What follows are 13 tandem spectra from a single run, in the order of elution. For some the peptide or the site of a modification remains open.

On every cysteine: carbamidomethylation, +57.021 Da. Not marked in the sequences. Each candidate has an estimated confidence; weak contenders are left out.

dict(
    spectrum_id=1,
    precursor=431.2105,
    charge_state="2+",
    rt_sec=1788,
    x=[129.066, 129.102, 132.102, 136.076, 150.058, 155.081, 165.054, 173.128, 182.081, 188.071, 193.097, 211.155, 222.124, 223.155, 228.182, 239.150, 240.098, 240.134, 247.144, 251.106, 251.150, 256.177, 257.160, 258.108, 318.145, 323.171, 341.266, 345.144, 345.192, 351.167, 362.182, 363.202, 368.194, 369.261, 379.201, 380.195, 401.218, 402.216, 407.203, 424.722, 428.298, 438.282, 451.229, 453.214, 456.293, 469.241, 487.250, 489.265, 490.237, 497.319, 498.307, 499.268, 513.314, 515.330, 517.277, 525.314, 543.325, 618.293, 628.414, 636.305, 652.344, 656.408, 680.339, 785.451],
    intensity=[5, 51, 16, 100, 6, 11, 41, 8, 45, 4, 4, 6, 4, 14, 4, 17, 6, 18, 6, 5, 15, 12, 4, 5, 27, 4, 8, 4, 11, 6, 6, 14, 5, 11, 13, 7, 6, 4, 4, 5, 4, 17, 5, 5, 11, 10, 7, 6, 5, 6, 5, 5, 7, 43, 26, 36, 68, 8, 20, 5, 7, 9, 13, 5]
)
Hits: {"KAYPGYY": "outside chance"}
What each peak is: 182.08 is y(1) +Y; 345.14 is y(2) +Y; 363.20 is b(3) +KAY; 517.28 is b(5) +PG; 680.34 is b(6) +Y; 345.19 is b(3)-H2O; 499.27 is b(5)-H2O; 652.34 is a(6); 318.15 is int. YPG; 136.08 is Imm-Y

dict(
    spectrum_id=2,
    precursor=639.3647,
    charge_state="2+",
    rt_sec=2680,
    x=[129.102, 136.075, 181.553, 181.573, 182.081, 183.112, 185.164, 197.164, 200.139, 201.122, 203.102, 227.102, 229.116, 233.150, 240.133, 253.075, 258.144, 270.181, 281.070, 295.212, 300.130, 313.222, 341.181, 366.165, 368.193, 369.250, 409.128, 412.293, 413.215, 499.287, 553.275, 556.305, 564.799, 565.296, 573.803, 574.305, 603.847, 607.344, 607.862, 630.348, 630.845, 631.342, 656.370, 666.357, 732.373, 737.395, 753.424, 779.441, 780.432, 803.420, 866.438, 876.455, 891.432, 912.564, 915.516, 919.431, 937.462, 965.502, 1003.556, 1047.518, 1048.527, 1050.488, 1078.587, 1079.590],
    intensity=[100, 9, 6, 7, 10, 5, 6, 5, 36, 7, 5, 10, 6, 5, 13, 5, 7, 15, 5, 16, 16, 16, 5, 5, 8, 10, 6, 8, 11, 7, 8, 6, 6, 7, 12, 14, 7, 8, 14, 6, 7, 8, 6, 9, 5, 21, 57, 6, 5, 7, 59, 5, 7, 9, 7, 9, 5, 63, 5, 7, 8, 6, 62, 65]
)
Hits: {"AKLVEAIRTNY": "secure"}
Modified residues: none; Bonds covered: 8 of 10; Species: Homo sapiens; Order taken from the database: R8-N10
What each peak is: 182.08 is y(1) +Y; 553.28 is y(4) +RTN; 666.36 is y(5) +I; 737.40 is y(6) +A; 866.44 is y(7) +E; 965.50 is y(8) +V; 1078.59 is y(9) +L; 603.85 is y(10)^2 +K; 200.14 is b(2) +AK; 313.22 is b(3) +L; 412.29 is b(4) +V; 183.11 is b(2)-NH3; 295.21 is b(3)-H2O; 630.85 is prec-NH3^2; 136.08 is Imm-Y; 631.34 is prec-NH3^2 M+1; 1079.59 is y(9) M+1

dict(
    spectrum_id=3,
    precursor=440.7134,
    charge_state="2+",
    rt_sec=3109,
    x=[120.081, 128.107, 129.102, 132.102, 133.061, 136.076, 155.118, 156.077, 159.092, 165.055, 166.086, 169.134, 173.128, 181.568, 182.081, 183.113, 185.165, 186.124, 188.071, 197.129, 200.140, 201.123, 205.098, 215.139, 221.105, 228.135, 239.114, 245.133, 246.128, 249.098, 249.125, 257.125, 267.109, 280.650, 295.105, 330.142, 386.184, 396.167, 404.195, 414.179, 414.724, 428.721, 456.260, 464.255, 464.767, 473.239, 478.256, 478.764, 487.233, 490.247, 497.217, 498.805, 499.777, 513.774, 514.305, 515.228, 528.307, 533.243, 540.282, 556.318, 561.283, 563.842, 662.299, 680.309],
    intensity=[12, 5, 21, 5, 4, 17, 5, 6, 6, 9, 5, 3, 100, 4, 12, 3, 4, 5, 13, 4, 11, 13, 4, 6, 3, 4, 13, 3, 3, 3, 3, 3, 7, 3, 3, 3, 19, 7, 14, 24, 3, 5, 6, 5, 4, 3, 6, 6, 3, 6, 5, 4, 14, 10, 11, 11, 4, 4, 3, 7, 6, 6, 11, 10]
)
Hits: {"TVFEHTF": "favoured"}
What each peak is: 166.09 is y(1) +F; 404.20 is y(3) +HT; 533.24 is y(4) +E; 680.31 is y(5) +F; 201.12 is b(2) +TV; 249.13 is y(2)-H2O; 386.18 is y(3)-H2O; 515.23 is y(4)-H2O; 662.30 is y(5)-H2O; 183.11 is b(2)-H2O; 173.13 is a(2); 396.17 is int. FEH-H2O; 414.18 is int. FEH; 120.08 is Imm-F

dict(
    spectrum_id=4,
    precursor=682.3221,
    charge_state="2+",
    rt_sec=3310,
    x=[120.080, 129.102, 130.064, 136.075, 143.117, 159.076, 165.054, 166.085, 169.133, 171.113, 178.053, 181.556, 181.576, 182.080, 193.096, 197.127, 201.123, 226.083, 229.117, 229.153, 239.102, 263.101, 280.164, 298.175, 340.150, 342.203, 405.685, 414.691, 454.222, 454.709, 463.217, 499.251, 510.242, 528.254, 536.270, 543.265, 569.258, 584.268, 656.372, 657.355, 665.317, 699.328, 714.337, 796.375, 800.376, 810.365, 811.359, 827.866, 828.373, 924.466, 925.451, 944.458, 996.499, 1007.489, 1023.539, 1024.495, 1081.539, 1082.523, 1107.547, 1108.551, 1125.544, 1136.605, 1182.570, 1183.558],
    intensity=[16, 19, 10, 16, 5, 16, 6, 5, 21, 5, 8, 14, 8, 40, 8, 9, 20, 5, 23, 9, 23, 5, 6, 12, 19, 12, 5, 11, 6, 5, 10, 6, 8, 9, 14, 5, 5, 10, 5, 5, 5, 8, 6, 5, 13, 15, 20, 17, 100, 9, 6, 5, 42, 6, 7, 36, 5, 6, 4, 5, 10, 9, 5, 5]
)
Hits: {"ENQRWNPVTGY": "secure"}
Modified residues: none; Bonds covered: 7 of 10; Species: Homo sapiens; Order taken from the database: E1-R4
What each peak is: 182.08 is y(1) +Y; 239.10 is y(2) +G; 340.15 is y(3) +T; 536.27 is y(5) +PV; 528.25 is b(4); 714.34 is b(5) +W; 828.37 is b(6) +N; 414.69 is b(6)^2; 463.22 is b(7)^2 +P; 1024.50 is b(8) +V; 1125.54 is b(9) +T; 1182.57 is b(10) +G; 226.08 is b(2)-H2O; 510.24 is b(4)-H2O; 810.37 is b(6)-H2O; 405.69 is b(6)-H2O^2; 454.71 is b(7)-NH3^2; 800.38 is a(6); 996.50 is a(8); 159.08 is int. TG; 169.13 is int. PV-CO; 197.13 is int. PV; 201.12 is int. VT; 280.16 is int. PVT-H2O; 298.18 is int. PVT; 136.08 is Imm-Y

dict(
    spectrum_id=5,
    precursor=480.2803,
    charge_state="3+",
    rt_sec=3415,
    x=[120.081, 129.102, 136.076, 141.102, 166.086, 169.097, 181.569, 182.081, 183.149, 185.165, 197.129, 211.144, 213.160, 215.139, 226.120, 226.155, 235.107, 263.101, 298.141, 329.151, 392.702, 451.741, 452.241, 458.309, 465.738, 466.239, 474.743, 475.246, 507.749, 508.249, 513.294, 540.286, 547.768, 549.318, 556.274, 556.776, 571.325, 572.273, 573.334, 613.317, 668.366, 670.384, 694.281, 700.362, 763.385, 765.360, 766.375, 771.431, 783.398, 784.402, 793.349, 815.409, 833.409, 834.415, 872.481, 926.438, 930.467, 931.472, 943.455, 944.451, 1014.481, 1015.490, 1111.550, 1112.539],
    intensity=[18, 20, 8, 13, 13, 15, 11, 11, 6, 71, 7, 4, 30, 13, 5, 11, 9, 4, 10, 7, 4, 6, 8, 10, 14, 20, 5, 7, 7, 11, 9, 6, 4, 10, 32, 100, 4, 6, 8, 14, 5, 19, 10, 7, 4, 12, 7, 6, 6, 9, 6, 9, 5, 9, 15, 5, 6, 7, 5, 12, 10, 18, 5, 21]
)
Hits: {"EIVPKTTPDGRLL": "probable"}
Modified residues: none; Bonds covered: 6 of 12; Species: Homo sapiens; Order taken from the database: E1-V3, P4-K5, G10-L13
What each peak is: 458.31 is y(4); 573.33 is y(5) +D; 670.38 is y(6) +P; 771.43 is y(7) +T; 872.48 is y(8) +T; 549.32 is y(10)^2 +PK; 215.14 is a(2)

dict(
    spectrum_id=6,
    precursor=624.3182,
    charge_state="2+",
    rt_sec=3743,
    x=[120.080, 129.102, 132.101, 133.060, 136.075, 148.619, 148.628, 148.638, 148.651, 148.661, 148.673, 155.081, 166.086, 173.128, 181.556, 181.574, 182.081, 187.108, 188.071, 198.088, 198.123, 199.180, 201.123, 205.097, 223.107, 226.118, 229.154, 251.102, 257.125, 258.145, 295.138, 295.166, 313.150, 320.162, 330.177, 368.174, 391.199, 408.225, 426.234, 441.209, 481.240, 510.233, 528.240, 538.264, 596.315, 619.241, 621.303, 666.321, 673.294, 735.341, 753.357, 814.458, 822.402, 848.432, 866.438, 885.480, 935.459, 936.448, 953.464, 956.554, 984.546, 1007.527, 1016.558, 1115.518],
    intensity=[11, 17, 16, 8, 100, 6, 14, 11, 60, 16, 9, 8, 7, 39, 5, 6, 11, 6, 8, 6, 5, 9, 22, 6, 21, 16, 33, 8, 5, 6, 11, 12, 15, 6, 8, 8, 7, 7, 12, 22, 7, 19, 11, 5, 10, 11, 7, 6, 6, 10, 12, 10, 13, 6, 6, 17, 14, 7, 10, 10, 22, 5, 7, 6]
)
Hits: {"SIGPAPSQQSYL": "probable"}
Modified residues: none; Bonds covered: 6 of 11; Species: Homo sapiens; Order taken from the database: S1-I2, P4-A5, P6-Q9
What each peak is: 132.10 is y(1) +L; 295.17 is y(2) +Y; 822.40 is y(7); 201.12 is b(2) +SI; 258.15 is b(3) +G; 426.23 is b(5) +PA; 866.44 is b(9); 953.46 is b(10) +S; 408.23 is b(5)-H2O; 848.43 is b(9)-H2O; 935.46 is b(10)-H2O; 936.45 is b(10)-NH3; 173.13 is a(2); 226.12 is int. GPA; 295.14 is int. PSQ-H2O; 313.15 is int. PSQ; 441.21 is int. PSQQ; 481.24 is int. PAPSQ; 528.24 is int. PSQQS; 136.08 is Imm-Y

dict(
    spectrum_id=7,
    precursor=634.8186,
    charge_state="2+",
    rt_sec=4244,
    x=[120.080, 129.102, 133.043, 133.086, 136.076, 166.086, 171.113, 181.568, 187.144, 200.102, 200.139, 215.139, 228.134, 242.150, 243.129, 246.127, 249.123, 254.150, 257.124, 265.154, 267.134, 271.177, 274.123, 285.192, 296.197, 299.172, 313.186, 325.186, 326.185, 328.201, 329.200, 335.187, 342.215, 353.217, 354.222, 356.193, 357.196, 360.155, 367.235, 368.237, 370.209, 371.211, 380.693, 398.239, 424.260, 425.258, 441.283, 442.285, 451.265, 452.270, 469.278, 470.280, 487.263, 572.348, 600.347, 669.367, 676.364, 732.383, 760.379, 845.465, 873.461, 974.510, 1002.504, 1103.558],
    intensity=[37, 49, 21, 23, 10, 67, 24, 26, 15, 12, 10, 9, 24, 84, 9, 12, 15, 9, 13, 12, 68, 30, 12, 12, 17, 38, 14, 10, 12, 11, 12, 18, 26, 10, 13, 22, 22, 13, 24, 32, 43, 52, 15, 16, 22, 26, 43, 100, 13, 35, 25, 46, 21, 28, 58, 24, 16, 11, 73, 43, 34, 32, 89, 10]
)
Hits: {"RTAGTICLETF": "probable"}
Modified residues: only the fixed ones; Bonds covered: 6 of 10; Order taken from the database: R1-T5
What each peak is: 166.09 is y(1) +F; 267.13 is y(2) +T; 487.26 is b(5); 600.35 is b(6) +I; 760.38 is b(7) +C; 380.69 is b(7)^2; 873.46 is b(8) +L; 1002.50 is b(9) +E; 1103.56 is b(10) +T; 249.12 is y(2)-H2O; 572.35 is a(6); 732.38 is a(7); 845.47 is a(8); 974.51 is a(9); 120.08 is Imm-F; 133.04 is Imm-C(cam)

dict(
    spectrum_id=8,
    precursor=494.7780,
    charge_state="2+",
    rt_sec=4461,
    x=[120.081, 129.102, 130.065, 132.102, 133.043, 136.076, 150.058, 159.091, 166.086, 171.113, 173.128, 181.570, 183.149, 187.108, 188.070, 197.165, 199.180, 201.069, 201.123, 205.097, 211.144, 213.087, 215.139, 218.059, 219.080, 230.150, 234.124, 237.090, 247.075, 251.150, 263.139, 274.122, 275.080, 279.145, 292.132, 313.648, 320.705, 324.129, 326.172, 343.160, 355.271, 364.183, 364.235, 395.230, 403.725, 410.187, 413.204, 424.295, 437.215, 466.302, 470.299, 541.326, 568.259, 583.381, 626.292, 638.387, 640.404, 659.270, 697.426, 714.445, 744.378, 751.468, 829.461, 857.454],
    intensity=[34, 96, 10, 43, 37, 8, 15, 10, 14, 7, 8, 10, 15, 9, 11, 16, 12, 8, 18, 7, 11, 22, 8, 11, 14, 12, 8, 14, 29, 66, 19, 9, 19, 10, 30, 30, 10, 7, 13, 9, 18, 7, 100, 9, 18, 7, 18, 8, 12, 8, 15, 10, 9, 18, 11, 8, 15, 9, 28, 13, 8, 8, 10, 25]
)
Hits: {"KIIDLGGCL": "secure"}
Modified residues: only the fixed ones; Bonds covered: 6 of 8; Species: Homo sapiens; Order taken from the database: K1-I3
What each peak is: 132.10 is y(1) +L; 292.13 is y(2) +C; 355.27 is b(3) +KII; 470.30 is b(4) +D; 583.38 is b(5) +L; 640.40 is b(6) +G; 320.71 is b(6)^2; 697.43 is b(7) +G; 857.45 is b(8) +C; 274.12 is y(2)-H2O; 829.46 is a(8); 133.04 is Imm-C(cam)

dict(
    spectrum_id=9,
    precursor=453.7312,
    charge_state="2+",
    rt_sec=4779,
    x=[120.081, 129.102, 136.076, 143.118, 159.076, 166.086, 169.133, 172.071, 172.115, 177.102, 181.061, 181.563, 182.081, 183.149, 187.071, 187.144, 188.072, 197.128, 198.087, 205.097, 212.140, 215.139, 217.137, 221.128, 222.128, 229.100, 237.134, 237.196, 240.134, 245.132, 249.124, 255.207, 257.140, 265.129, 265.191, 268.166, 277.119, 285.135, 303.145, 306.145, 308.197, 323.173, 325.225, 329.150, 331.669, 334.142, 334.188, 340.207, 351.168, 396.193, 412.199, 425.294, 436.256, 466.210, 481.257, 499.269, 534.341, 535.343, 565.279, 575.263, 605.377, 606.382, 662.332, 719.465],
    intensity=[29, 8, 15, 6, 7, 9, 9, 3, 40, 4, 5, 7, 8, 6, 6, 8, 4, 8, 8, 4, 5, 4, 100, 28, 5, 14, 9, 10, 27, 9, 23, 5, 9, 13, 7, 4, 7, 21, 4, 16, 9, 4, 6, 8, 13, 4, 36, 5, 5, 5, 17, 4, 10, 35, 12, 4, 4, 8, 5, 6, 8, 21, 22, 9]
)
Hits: {"MLPVHFY": "probable"}
Modified residues: none; Bonds covered: 5 of 6; Order taken from the database: M1-L2
What each peak is: 182.08 is y(1) +Y; 329.15 is y(2) +F; 466.21 is y(3) +H; 565.28 is y(4) +V; 662.33 is y(5) +P; 331.67 is y(5)^2; 245.13 is b(2) +ML; 217.14 is a(2); 334.19 is int. PVH; 481.26 is int. PVHF; 120.08 is Imm-F; 136.08 is Imm-Y

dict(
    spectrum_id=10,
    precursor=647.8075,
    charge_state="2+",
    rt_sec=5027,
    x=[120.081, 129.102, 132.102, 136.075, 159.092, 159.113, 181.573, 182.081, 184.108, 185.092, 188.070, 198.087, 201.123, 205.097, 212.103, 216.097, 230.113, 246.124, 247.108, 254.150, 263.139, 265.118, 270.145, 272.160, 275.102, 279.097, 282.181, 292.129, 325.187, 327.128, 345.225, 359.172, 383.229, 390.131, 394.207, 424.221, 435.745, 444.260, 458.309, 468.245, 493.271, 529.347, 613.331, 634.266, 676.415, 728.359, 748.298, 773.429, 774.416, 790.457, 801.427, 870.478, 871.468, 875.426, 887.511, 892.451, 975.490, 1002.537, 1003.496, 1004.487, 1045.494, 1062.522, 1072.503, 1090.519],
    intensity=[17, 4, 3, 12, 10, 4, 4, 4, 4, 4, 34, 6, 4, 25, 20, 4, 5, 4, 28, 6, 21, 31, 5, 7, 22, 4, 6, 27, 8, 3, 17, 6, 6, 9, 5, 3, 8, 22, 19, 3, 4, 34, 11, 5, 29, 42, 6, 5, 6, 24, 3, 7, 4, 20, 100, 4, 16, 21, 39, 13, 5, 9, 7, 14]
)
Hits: {"LRDLDDFQSW": "probable"}
Modified residues: none; Bonds covered: 5 of 9; Species: Homo sapiens; Order taken from the database: L1-D5
What each peak is: 205.10 is y(1) +W; 292.13 is y(2) +S; 613.33 is b(5); 728.36 is b(6) +D; 875.43 is b(7) +F; 1090.52 is b(9) +QS; 1072.50 is b(9)-H2O; 1062.52 is a(9); 120.08 is Imm-F; 159.09 is Imm-W

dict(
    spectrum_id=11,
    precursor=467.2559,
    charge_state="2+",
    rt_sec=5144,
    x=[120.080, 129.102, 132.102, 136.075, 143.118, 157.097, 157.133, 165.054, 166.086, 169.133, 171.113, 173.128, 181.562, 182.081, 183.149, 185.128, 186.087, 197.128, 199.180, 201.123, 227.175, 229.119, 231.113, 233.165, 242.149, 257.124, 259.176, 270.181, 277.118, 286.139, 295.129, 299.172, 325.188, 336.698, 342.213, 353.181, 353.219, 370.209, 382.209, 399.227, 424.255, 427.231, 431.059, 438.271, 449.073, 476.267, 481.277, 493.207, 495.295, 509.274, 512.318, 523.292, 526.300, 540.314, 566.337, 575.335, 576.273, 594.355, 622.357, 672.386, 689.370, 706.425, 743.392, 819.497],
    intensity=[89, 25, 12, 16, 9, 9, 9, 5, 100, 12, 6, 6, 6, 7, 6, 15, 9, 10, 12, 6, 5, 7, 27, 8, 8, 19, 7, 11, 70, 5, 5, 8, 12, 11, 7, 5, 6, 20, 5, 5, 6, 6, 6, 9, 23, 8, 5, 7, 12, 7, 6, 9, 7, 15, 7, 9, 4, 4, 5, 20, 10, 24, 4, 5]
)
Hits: {"LAGQLGVEF": "probable"}
Modified residues: none; Bonds covered: 6 of 8; Order taken from the database: L1-A2, L5-G6
What each peak is: 166.09 is y(1) +F; 295.13 is y(2) +E; 185.13 is b(2) +LA; 242.15 is b(3) +G; 370.21 is b(4) +Q; 540.31 is b(6) +LG; 277.12 is y(2)-H2O; 353.18 is b(4)-NH3; 523.29 is b(6)-NH3; 622.36 is b(7)-NH3; 157.13 is a(2); 342.21 is a(4); 512.32 is a(6); 129.10 is int. GV-CO; 143.12 is int. LG-CO; 157.10 is int. GV; 171.11 is int. LG; 186.09 is int. GQ; 201.12 is int. VE-CO; 229.12 is int. VE; 257.12 is int. AGQ; 270.18 is int. LGV; 286.14 is int. GVE; 299.17 is int. GQL; 120.08 is Imm-F

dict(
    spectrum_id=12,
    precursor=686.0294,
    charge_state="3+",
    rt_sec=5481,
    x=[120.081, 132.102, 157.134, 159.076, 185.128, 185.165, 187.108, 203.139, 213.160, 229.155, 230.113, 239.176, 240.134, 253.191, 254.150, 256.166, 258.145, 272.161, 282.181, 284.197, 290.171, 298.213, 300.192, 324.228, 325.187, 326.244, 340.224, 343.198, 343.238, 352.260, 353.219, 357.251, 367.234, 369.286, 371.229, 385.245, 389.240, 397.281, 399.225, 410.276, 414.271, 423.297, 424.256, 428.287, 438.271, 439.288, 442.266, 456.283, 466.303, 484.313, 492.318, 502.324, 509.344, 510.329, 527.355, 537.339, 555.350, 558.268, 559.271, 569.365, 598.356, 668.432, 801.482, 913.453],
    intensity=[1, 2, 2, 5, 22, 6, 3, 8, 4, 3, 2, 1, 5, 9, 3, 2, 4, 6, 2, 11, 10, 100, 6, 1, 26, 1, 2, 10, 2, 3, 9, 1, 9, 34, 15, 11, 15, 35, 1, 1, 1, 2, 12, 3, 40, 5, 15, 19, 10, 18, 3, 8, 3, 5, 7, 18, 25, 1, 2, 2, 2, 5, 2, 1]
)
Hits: {"VSALISINYYFMFLYVL": "favoured"}
What each peak is: 132.10 is y(1) +L; 187.11 is b(2) +VS; 258.15 is b(3) +A; 371.23 is b(4) +L; 484.31 is b(5) +I; 213.16 is y(2)-H2O; 240.13 is b(3)-H2O; 353.22 is b(4)-H2O; 466.30 is b(5)-H2O; 120.08 is Imm-F

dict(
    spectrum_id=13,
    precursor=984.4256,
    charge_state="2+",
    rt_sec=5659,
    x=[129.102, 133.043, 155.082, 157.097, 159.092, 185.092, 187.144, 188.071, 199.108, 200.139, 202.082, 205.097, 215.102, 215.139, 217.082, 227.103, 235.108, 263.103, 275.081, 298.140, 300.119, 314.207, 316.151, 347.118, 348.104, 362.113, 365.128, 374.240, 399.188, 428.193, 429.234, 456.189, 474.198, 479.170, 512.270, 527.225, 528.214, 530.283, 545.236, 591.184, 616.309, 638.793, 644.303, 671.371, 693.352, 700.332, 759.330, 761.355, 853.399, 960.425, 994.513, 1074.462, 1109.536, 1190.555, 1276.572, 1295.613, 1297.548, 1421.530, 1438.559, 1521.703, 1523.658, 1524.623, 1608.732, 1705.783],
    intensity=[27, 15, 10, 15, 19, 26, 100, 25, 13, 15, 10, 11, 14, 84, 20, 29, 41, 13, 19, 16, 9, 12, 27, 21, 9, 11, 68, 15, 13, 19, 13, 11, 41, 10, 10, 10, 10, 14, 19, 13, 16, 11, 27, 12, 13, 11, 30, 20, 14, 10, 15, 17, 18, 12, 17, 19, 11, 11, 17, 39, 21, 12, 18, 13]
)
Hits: {"TIVDTPGFGDAVDNSNCW": "probable"}
Modified residues: only the fixed ones; Bonds covered: 7 of 17; Species: Homo sapiens; Order taken from the database: T1-I2, P6-S15
What each peak is: 205.10 is y(1) +W; 365.13 is y(2) +C; 479.17 is y(3) +N; 1438.56 is y(13); 215.14 is b(2) +TI; 314.21 is b(3) +V; 429.23 is b(4) +D; 530.28 is b(5) +T; 347.12 is y(2)-H2O; 1421.53 is y(13)-NH3; 512.27 is b(5)-H2O; 187.14 is a(2); 298.14 is int. VDT-H2O; 316.15 is int. VDT; 362.11 is int. SNC; 474.20 is int. PGFGD; 545.24 is int. PGFGDA; 133.04 is Imm-C(cam); 159.09 is Imm-W

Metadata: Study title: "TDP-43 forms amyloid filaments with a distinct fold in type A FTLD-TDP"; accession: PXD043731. Species sampled: Homo sapiens. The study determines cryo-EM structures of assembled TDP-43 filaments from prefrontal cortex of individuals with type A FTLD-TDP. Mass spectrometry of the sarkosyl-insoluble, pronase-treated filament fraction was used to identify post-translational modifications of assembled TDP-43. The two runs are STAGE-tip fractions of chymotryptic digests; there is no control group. Enzymatic digestion was performed using chymotrypsin. Fragmentation was carried out by HCD, with Orbitrap Eclipse as the instrument.